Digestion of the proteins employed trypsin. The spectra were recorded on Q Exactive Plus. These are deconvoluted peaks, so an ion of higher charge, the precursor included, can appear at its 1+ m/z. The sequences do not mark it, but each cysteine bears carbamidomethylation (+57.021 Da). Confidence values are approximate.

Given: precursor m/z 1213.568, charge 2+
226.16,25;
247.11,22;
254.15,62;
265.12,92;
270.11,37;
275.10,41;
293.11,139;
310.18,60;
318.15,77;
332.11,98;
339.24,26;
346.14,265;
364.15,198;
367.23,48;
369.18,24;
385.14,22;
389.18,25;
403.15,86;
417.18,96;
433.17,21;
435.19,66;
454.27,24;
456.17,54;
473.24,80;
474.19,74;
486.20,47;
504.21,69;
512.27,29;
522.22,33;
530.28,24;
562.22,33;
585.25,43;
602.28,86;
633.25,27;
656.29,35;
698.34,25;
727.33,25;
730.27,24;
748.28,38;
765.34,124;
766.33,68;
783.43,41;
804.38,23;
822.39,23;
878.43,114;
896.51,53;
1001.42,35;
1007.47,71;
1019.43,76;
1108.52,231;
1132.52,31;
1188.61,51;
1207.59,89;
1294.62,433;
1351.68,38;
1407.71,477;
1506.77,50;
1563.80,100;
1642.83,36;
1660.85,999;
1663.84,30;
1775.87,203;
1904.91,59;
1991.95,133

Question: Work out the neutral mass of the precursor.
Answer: 2425.121 Da. Working: subtract the proton mass 1.00728 from the m/z, then multiply by 2.

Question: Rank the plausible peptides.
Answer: EYAASEDPGVISVTEIYEYYK 0.99

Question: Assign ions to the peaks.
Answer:
int. PGV 254.15
a2 265.12
int. DPG 270.11
b2-H2O 275.10
b2 293.11
y2 310.18
int. SED 332.11
b3-H2O 346.14
b3 364.15
int. PGVI 367.23
int. DPGV 369.18
int. ASED 403.15
b4-H2O 417.18
b4 435.19
int. PGVIS 454.27
int. YEY 456.17
y3 473.24
b5-H2O 504.21
b5 522.22
y4-NH3 585.25
y4 602.28
b6-H2O 633.25
b7-H2O 748.28
y5 765.34
y6 878.43
b10-H2O 1001.42
y7 1007.47
b10 1019.43
y8 1108.52
b11 1132.52
y9 1207.59
y10 1294.62
y11 1407.71
y12 1506.77
y13 1563.80
y14-H2O 1642.83
y14 1660.85
y15 1775.87
y16 1904.91
y17 1991.95